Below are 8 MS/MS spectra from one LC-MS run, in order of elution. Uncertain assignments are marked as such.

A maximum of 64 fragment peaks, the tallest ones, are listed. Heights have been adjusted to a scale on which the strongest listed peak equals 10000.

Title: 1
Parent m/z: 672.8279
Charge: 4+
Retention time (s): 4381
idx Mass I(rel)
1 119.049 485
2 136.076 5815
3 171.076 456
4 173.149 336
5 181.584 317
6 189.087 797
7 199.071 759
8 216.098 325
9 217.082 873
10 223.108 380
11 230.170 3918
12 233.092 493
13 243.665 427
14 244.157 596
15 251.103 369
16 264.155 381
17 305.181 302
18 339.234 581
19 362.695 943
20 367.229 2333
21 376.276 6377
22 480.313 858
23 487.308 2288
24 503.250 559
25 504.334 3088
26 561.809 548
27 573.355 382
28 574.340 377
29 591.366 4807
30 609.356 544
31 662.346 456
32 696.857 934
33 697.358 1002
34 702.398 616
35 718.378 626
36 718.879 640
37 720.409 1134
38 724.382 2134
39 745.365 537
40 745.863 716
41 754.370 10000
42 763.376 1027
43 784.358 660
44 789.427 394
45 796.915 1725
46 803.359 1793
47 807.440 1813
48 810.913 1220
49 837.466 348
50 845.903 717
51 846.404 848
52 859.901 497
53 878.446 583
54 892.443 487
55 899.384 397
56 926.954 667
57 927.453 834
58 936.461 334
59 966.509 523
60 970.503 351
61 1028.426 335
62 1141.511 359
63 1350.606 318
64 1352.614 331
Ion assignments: y1+ +K(tmt) = 376.276, y2+ +Q = 504.334, y3+ +S = 591.366, y4+ +E = 720.409, y5+ +S = 807.440, y6+ +Y = 970.503, b1+ +(tmt)-H = 367.229, b2+ +L = 480.313, b3+ +E = 609.356, b3++ = 305.181, b4+ +D = 724.382, b4++ = 362.695, b5+ +L = 837.466, b6+ +E = 966.509, b7++ +R = 561.809, b9++ +SN = 662.346, b11++ +S(ph)D = 803.359, b12++ +I = 859.901, y2-NH3+ = 487.308, y2-NH3++ = 244.157, y3-H2O+ = 573.355, y3-NH3+ = 574.340, y4-H2O+ = 702.398, y5-H2O+ = 789.427, b10-H3PO4++ = 696.857, b11-H3PO4++ = 754.370, b12-H3PO4++ = 810.913, b13-H3PO4++ = 892.443, a1+ = 339.234, SE-CO internal = 189.087, SE-H2O internal = 199.071, SQ internal = 216.098, SE internal = 217.082, YS-CO internal = 223.108, YS-H2O internal = 233.092, YS internal = 251.103, immonium Y = 136.076, intact tag = 230.170, b10-H3PO4++ M+1 = 697.358
First choice: (tmt)-HLEDLERSNS(ph)DIYSESQK(tmt) - probable, 90%; (tmt)-HLEDLERS(ph)NSDIYSESQK(tmt) - unlikely, 10%
The peaks do not settle the modification site.
Theoretical neutral mass: 2687.2845 Da
Source protein: Glideosome-associated protein 45 (GAP45, Q8I5I8)

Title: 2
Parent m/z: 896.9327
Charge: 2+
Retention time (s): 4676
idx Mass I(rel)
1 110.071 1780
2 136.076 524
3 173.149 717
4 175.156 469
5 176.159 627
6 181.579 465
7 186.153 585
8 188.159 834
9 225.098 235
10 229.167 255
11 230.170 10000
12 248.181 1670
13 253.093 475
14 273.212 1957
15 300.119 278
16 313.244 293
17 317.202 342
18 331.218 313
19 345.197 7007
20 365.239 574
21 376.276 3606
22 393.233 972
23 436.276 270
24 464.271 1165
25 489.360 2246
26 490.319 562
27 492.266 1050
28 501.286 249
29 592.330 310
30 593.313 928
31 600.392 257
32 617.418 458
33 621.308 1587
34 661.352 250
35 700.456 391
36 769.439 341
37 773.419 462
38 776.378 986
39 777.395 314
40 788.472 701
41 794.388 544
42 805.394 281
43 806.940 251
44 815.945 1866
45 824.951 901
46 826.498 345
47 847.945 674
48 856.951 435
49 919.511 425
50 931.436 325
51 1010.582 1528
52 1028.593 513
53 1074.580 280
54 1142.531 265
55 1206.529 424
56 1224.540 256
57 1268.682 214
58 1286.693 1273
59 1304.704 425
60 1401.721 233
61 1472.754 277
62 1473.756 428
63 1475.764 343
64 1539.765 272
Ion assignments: y1+ +K(tmt) = 376.276, y2+ +I = 489.360, y5+ +PSD = 788.472, y6+ +M = 919.511, b1+ +(tmt)-Y = 393.233, b2+ +A = 464.271, b3+ +Q = 592.330, b4-H3PO4+ = 661.352, b5-H3PO4+ = 776.378, b9-H3PO4+ = 1206.529, a1+ = 365.239, a2+ = 436.276, parent-H3PO4++ = 847.945, PSD internal = 300.119, immonium Y = 136.076, intact tag = 230.170
First choice: (tmt)-YAQS(ph)DMPSDIK(tmt) - confident, 99%
Theoretical neutral mass: 1791.8520 Da
Source protein: Uncharacterized protein (PF3D7_1122500, Q8IIE1)

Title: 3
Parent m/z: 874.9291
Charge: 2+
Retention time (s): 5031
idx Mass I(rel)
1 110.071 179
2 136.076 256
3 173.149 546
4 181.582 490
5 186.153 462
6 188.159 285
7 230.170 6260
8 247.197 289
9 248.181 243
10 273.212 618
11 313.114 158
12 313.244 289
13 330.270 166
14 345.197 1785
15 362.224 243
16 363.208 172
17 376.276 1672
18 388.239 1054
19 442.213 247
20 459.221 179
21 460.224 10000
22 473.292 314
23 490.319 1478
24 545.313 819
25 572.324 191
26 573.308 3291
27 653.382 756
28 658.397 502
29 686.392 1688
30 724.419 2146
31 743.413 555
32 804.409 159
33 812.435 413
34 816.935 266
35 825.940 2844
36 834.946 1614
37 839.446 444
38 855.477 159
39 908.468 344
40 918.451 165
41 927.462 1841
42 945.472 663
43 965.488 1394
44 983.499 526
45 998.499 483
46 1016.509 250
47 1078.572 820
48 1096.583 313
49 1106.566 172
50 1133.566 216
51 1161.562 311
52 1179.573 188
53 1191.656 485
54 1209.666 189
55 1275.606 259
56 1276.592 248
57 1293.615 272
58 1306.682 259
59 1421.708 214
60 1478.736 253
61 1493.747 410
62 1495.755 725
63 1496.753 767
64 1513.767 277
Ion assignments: y1+ +K(tmt) = 376.276, y2+ +N = 490.319, y3+ +Y = 653.382, y4+ +A = 724.419, y5+ +D = 839.446, b1+ +(tmt)-D = 345.197, b2+ +D = 460.224, b3+ +I = 573.308, b4+ +I = 686.392, b5+ +G = 743.413, y2-NH3+ = 473.292, y6-H3PO4+ = 908.468, y7-H3PO4+ = 965.488, y8-H3PO4+ = 1078.572, y9-H3PO4+ = 1191.656, y10-H3PO4+ = 1306.682, b2-H2O+ = 442.213, b6-H3PO4+ = 812.435, b7-H3PO4+ = 927.462, b8-H3PO4+ = 998.499, b9-H3PO4+ = 1161.562, b10-H3PO4+ = 1275.606, a3+ = 545.313, a4+ = 658.397, parent-H3PO4++ = 825.940, immonium Y = 136.076, intact tag = 230.170
First choice: (tmt)-DDIIGS(ph)DAYNK(tmt) - confident, 99%
Theoretical neutral mass: 1747.8435 Da
Source protein: AP2 domain transcription factor, putative (PF3D7_1107800, Q8IIS4)

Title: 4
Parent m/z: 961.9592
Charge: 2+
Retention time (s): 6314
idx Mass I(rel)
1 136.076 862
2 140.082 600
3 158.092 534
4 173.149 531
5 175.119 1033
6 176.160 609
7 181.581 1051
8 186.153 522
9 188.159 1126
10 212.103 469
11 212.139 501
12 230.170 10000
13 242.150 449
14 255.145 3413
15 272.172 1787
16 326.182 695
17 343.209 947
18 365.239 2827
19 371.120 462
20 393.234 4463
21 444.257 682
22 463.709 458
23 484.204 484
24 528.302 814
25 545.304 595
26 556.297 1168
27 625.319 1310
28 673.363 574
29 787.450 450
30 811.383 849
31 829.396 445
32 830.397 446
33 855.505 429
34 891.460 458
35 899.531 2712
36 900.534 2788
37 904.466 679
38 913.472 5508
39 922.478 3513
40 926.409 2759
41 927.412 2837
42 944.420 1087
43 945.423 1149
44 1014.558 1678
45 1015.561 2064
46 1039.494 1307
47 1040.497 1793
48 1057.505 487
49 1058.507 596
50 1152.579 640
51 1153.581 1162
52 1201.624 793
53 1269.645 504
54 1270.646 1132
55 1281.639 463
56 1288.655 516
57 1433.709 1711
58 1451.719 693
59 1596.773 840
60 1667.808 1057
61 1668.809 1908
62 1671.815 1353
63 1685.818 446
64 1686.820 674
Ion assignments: y1+ +R = 175.119, y2+ +P = 272.172, y3+ +A = 343.209, y4+ +T = 444.257, y5+ +T = 545.304, y6+ +Q = 673.363, y8+ +LL = 899.531, y9+ +D = 1014.558, b1+ +(tmt)-Y = 393.234, b2+ +Y = 556.297, y1-NH3+ = 158.092, y2-NH3+ = 255.145, y3-NH3+ = 326.182, y12-H3PO4+ = 1269.645, b3-H3PO4+ = 625.319, b5-H3PO4+ = 811.383, b6-H3PO4+ = 926.409, b7-H3PO4+ = 1039.494, b8-H3PO4+ = 1152.579, a1+ = 365.239, a2+ = 528.302, immonium Y = 136.076, intact tag = 230.170, y8+ M+1 = 900.534, b6-H3PO4+ M+1 = 927.412, y9+ M+1 = 1015.561
First choice: (tmt)-YYS(ph)ADDLLQTTAPR - confident, 99%
Theoretical neutral mass: 1921.9026 Da
Source protein: At4g15545-like C-terminal domain-containing protein (PF3D7_0914400, Q8I308)

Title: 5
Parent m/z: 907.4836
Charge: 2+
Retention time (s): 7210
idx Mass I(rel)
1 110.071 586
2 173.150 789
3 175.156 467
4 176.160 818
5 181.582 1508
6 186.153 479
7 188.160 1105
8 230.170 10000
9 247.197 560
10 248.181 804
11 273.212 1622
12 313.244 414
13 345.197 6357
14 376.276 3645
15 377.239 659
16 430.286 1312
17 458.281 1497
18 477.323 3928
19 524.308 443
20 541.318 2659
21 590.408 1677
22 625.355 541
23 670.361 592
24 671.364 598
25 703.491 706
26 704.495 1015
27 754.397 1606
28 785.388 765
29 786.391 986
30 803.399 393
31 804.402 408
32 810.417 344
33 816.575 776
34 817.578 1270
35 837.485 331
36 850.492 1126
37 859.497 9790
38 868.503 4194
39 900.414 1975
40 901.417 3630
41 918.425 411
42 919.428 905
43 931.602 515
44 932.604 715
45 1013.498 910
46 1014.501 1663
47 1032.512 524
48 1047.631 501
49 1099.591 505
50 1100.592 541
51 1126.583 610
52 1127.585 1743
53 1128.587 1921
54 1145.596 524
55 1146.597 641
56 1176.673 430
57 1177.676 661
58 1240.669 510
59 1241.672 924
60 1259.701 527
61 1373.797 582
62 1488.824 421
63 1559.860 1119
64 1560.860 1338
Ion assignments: y1+ +K(tmt) = 376.276, y2+ +T = 477.323, y3+ +I = 590.408, y4+ +L = 703.491, y5+ +L = 816.575, y6+ +D = 931.602, b1+ +(tmt)-D = 345.197, b2+ +L = 458.281, b3-H3PO4+ = 541.318, b4-H3PO4+ = 670.361, b5-H3PO4+ = 785.388, b6-H3PO4+ = 900.414, b7-H3PO4+ = 1013.498, b8-H3PO4+ = 1126.583, a2+ = 430.286, intact tag = 230.170
First choice: (tmt)-DLT(ph)EDDLLITK(tmt) - confident, 99%
Theoretical neutral mass: 1812.9528 Da
Source protein: Coronin (PF3D7_1251200, Q8I4S2)

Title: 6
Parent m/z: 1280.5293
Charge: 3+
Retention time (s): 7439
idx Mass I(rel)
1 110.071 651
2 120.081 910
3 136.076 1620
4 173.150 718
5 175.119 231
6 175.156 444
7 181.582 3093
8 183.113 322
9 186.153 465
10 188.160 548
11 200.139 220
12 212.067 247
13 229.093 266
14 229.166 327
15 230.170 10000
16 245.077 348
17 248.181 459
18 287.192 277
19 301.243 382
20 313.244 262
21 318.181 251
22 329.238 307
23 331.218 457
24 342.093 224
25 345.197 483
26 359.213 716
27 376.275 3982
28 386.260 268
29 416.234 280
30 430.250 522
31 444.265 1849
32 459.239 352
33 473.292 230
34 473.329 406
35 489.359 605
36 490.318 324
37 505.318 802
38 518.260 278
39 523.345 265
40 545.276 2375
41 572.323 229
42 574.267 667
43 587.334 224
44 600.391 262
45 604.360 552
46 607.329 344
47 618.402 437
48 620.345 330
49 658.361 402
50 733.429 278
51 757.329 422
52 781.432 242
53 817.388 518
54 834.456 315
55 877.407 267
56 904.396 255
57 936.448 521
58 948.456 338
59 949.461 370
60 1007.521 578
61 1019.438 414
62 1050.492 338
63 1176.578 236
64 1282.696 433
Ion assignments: y1+ +K(tmt) = 376.275, y2+ +N = 490.318, y3+ +N = 604.360, y6+ +NDD = 948.456, b1+ +(tmt)-D = 345.197, b2+ +N = 459.239, b3+ +D = 574.267, y2-NH3+ = 473.292, y3-NH3+ = 587.334, y5-NH3+ = 817.388, b5-H3PO4+ = 757.329, b6-H3PO4+ = 904.396, immonium F = 120.081, immonium Y = 136.076, intact tag = 230.170, y6+ M+1 = 949.461
First choice: (tmt)-DNDS(ph)NFNYEDDYFMNNEDININDDNNK(tmt) - likely, 70%; (tmt)-DNDSNFNY(ph)EDDYFMNNEDININDDNNK(tmt) - unlikely, 15%; (tmt)-DNDSNFNYEDDY(ph)FMNNEDININDDNNK(tmt) - unlikely, 5%
The peaks do not settle the modification site.
Source protein: Uncharacterized protein (PF3D7_1241200, Q8I517)

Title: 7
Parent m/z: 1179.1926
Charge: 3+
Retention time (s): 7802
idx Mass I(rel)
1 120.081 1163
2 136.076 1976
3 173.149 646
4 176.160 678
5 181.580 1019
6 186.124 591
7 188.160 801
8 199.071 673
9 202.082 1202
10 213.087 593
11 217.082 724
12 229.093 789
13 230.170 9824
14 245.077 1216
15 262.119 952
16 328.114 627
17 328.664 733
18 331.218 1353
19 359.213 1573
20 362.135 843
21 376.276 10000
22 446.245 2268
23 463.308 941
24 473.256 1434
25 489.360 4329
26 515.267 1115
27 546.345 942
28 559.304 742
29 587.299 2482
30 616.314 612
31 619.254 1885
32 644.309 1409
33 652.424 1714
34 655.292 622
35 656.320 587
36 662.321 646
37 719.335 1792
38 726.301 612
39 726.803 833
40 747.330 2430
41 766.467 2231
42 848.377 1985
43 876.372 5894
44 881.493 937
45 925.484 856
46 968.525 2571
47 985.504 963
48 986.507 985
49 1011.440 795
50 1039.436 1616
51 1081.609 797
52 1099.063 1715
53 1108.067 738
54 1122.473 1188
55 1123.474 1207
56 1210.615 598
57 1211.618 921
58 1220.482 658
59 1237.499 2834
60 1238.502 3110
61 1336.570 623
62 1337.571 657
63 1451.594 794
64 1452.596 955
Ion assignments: y1+ +K(tmt) = 376.276, y2+ +I = 489.360, y3+ +Y = 652.424, y4+ +N = 766.467, y5+ +D = 881.493, y6+ +S = 968.525, y7+ +L = 1081.609, b1+ +(tmt)-E = 359.213, b2+ +N = 473.256, b3+ +N = 587.299, b4+ +C(cam) = 747.330, b5+ +E = 876.372, b6+ +Y = 1039.436, b7-H3PO4+ = 1122.473, b8-H3PO4+ = 1237.499, b9-H3PO4+ = 1336.570, b10-H3PO4+ = 1451.594, a1+ = 331.218, a3+ = 559.304, a4+ = 719.335, a5+ = 848.377, a6+ = 1011.440, SN internal = 202.082, DE-CO internal = 217.082, NN internal = 229.093, DE internal = 245.077, FN internal = 262.119, immonium F = 120.081, immonium Y = 136.076, intact tag = 230.170, b7-H3PO4+ M+1 = 1123.474, b8-H3PO4+ M+1 = 1238.502, b9-H3PO4+ M+1 = 1337.571, b10-H3PO4+ M+1 = 1452.596
First choice: (tmt)-ENNC(cam)EYT(ph)DVDETSNVFNNLSDNYIK(tmt) - confident, 99%
Theoretical neutral mass: 3534.5540 Da
Source protein: J domain-containing protein (PF3D7_1142100, Q8IHU4)

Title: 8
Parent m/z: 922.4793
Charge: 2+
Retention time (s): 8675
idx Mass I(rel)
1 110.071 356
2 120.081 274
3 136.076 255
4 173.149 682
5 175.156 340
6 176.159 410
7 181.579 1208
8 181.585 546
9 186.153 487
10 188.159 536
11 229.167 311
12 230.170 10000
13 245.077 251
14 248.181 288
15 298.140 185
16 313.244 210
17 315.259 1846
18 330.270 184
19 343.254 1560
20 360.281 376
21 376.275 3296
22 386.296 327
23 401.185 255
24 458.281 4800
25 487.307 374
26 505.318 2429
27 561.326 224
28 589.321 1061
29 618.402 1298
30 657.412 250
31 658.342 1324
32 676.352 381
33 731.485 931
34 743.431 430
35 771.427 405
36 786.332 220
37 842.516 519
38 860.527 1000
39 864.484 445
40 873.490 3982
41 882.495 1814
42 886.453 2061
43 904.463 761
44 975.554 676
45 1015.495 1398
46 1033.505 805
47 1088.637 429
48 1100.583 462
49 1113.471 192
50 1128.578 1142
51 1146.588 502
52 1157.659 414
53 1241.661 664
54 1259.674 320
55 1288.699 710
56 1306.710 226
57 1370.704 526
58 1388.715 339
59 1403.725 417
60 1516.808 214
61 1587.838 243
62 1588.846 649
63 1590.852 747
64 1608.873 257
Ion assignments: y1+ +K(tmt) = 376.275, y2+ +E = 505.318, y3+ +I = 618.402, y4+ +L = 731.485, y5+ +E = 860.527, y6+ +D = 975.554, y7+ +L = 1088.637, b1+ +(tmt)-I = 343.254, b2+ +D = 458.281, b3+ +M = 589.321, b7+ = 1113.471, y2-H2O+ = 487.307, y5-H2O+ = 842.516, y8-H3PO4+ = 1157.659, y9-H3PO4+ = 1288.699, y10-H3PO4+ = 1403.725, b4-H3PO4+ = 658.342, b5-H3PO4+ = 771.427, b6-H3PO4+ = 886.453, b7-H3PO4+ = 1015.495, b8-H3PO4+ = 1128.578, b9-H3PO4+ = 1241.661, b10-H3PO4+ = 1370.704, a1+ = 315.259, a3+ = 561.326, parent-H3PO4++ = 873.490, DE internal = 245.077, intact tag = 230.170
First choice: (tmt)-IDMS(ph)LDELIEK(tmt) - confident, 99%
Theoretical neutral mass: 1842.9456 Da
Source protein: RNA-binding protein, putative (PF3D7_0929200, C0H570)

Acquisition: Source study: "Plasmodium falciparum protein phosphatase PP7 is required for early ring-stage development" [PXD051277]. In terms of species, the sample is from Plasmodium falciparum 3D7. The sample: strain: 3D7 DiCre PP7-HA:loxP; material: schizonts (saponin-lysed parasite pellet); medium: RPMI 1640 with Albumax II in human erythrocytes; extract: SMOAC phosphopeptide enrichment, basic reversed-phase fractionation; tmt channels: vehicle (DMSO) vs rapamycin-induced PP7 disruption, 5 each; fraction: fraction 4. Proteolysis: trypsin. Instrument used: Orbitrap Eclipse. Fragmentation used: HCD.